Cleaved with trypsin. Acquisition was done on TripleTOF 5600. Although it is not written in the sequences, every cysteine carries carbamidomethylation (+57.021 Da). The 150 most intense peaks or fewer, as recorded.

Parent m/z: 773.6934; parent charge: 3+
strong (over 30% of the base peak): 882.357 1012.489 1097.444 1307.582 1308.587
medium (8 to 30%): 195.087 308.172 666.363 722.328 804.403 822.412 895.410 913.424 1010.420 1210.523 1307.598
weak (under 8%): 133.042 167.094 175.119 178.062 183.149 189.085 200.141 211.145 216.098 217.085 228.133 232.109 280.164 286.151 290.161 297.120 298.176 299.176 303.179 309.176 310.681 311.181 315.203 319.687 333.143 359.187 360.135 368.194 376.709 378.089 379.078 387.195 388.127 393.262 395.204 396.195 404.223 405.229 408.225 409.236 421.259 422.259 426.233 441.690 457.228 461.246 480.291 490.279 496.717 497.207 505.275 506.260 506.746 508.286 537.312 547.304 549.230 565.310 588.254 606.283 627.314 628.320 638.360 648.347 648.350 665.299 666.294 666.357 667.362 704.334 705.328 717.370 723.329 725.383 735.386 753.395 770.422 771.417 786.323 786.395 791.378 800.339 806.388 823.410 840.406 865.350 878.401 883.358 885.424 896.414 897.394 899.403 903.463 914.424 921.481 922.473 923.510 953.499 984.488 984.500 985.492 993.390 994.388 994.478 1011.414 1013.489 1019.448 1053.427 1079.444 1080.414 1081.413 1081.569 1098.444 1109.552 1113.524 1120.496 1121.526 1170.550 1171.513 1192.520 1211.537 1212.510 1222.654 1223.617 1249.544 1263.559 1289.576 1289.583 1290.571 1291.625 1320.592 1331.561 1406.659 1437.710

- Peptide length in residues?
  Residues: 21.

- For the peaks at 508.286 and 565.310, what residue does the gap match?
  Peak-to-peak difference 57.024; matches glycine (G), residue mass 57.021.

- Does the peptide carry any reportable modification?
  No reportable modification.

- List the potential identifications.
  * GHILSGTSCVPLSQCGCTTQR, probability 99%

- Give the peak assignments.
  133.04 immonium C(cam) | 167.09 a2 | 175.12 y1 | 183.15 internal-PL-28 | 189.09 internal-TS | 195.09 b2 | 211.15 internal-PL | 216.10 internal-SQ | 280.16 internal-PLS-18 | 286.15 y2-17 | 290.16 b3-18 | 298.18 internal-PLS | 299.18 internal-PLS isotope | 303.18 y2 | 308.17 b3 | 309.18 b3 isotope | 333.14 internal-SGTS | 368.19 b8-18^2 | 378.09 internal-CGC | 387.20 y3-17 | 393.26 a4 | 404.22 y3 | 405.23 y3 isotope | 421.26 b4 | 422.26 b4 isotope | 426.23 internal-PLSQ | 441.69 y7^2 | 480.29 a5 | 490.28 b5-18 | 497.21 y8-17^2 | 505.28 y4 | 506.75 b10^2 | 508.29 b5 | 537.31 a6 | 547.30 b6-18 | 549.23 y9^2 | 565.31 b6 | 638.36 a7 | 648.35 b7-18 | 665.30 y5 | 666.36 b7 | 722.33 y6 | 723.33 y6 isotope | 735.39 b8-18 | 753.40 b8 | 882.36 y7 | 883.36 y7 isotope | 885.42 a9 | 895.41 b9-18 | 896.41 b9-18 isotope | 897.39 y16-18^2 | 899.40 b17-17^2 | 913.42 b9 | 914.42 b9 isotope | 984.50 a10 | 993.39 y8-17 | 994.39 y8-17 isotope | 994.48 b10-18 | 1010.42 y8 | 1012.49 b10 | 1013.49 b10 isotope | 1079.44 y9-18 | 1080.41 y9-17 | 1081.41 y9-17 isotope | 1097.44 y9 | 1098.44 y9 isotope | 1109.55 b11 | 1192.52 y10-18 | 1210.52 y10 | 1211.54 y10 isotope | 1289.58 y11-18 | 1290.57 y11-17 | 1291.63 b13-18 | 1307.58 y11 | 1308.59 y11 isotope | 1406.66 y12 | 1437.71 b14

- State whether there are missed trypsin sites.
  None.

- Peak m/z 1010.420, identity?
  m/z 1010.420: y8, the last 8 residues (QCGCTTQR), charge 1+.

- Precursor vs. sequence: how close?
  m/z (calc) = 773.6928; error = +0.8 ppm.